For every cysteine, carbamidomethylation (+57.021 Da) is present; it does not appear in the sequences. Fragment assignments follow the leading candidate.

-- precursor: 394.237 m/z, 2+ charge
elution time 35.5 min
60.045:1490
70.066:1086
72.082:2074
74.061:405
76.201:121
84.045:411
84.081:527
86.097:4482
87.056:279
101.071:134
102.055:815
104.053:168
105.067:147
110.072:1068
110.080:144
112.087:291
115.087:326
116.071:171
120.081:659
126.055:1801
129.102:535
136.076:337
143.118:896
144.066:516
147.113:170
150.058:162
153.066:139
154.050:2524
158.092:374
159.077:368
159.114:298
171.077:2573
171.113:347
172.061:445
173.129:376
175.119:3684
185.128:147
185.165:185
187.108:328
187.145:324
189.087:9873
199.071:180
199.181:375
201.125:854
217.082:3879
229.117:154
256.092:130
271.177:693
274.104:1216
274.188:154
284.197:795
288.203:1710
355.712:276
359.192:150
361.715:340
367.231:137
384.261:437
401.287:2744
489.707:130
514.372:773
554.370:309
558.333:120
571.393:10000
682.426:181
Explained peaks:
- 60.045: a1
- 84.045: Imm-E-H2O
- 86.097: Imm-L/I
- 102.055: Imm-E
- 112.087: Imm-R-NH3
- 143.118: int(GL-CO)
- 158.092: y1-NH3
- 171.113: int(GL)
- 175.119: y1
- 189.087: a2
- 199.071: b2-H2O
- 217.082: b2
- 256.092: b3-H2O
- 271.177: y2-NH3
- 274.104: b3
- 284.197: int(GLL)
- 288.203: y2
- 384.261: y3-NH3
- 401.287: y3
- 514.372: y4
- 554.370: y5-NH3
- 571.393: y5
- 682.426: y6-H2O
Best match: SEGLLLR (confidence 99%)
Chemical formula: C34H62N10O11
Monoisotopic mass: 786.4600 Da
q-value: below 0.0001
Taxon: Frankia alni
Residues whose order the peaks leave open: S1-E2

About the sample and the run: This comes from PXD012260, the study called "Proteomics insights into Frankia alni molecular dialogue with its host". Sample origin: Frankia alni ACN14a. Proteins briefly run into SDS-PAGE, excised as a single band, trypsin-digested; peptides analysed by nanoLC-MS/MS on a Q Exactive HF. Sample details: strain: ACN14a. Peptides were generated by digestion with trypsin.